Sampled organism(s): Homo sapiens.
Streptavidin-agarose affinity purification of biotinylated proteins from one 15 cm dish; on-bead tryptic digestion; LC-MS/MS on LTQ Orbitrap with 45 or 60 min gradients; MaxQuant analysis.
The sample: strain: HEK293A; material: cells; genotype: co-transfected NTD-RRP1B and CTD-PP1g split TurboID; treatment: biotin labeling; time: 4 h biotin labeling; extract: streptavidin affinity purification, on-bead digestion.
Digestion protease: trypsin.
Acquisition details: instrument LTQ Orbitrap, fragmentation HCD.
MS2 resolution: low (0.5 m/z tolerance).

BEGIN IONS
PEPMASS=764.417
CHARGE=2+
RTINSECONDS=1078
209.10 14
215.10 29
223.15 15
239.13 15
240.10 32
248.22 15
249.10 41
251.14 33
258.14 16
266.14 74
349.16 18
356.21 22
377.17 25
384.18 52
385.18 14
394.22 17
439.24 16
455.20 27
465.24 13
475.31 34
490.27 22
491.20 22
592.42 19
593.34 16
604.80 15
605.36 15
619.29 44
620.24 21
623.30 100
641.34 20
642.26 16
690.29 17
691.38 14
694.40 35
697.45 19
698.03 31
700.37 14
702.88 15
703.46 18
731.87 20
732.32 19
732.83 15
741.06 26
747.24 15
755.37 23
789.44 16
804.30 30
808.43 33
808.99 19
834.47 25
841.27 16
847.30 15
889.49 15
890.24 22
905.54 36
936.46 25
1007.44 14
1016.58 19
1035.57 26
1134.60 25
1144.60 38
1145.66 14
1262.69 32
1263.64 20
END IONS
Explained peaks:
* 623.30 = y6
* 266.14 = b2
* 384.18 = y3
* 249.10 = b2-NH3
* 1144.60 = b11
* 905.54 = b8
* 694.40 = y7
* 475.31 = b4-H2O
* 1262.69 = y12
* 698.03 = b13++
* 455.20 = y4
* 1035.57 = y10
* 377.17 = b3-NH3
* 1134.60 = y11
* 834.47 = b7
* 936.46 = y9
* 755.37 = parent-H2O++
* 592.42 = b5
* 703.46 = b6-H2O
* 394.22 = b3
* 789.44 = y8-H2O
* 1145.66 = b11 M+1
* 385.18 = y3 M+1
* 465.24 = a4
Likeliest peptide: HQKVVEIAPAAHLD
Estimated confidence: 99%
Also possible: none in contention
Calculated monoisotopic mass: 1526.8205 Da
Matched intensity: 49%
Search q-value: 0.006
Species: Homo sapiens
Peptide ends: one end was not made by the enzyme